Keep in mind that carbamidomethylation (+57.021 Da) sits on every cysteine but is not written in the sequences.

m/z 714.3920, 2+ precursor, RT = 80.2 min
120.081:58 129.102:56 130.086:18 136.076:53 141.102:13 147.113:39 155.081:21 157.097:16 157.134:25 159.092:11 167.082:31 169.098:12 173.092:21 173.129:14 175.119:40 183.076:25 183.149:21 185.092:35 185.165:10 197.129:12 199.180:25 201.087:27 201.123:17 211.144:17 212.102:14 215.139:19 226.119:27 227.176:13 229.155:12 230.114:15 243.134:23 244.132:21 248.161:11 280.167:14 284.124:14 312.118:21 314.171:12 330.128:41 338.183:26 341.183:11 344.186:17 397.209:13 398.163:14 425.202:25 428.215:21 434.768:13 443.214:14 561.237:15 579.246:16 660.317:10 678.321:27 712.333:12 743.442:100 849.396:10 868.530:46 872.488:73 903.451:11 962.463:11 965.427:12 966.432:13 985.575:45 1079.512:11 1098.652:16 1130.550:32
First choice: EAELIEPLLSSAR (confidence 99%)
Calculated monoisotopic mass: 1426.7668 Da; Mass error: +1.9 ppm; Intensity explained: 31%; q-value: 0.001; Source protein: Coatomer subunit beta (SEC26, A0ABP0DVX7); Position in protein: 129-141
Assigned peaks: y1 (175.12) | y7 (743.44) | y8 (872.49) | y9 (985.58) | y10 (1098.65) | b2 (201.09) | b3 (330.13) | b4 (443.21) | b2-H2O (183.08) | b3-H2O (312.12) | b4-H2O (425.20) | a2 (173.09) | int(AEL) (314.17)

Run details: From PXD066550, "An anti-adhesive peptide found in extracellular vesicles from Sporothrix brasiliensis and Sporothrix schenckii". Taxon: Sporothrix sp. Digested with trypsin. The mass spectrometer used was Orbitrap Exploris 480, with HCD as the fragmentation method.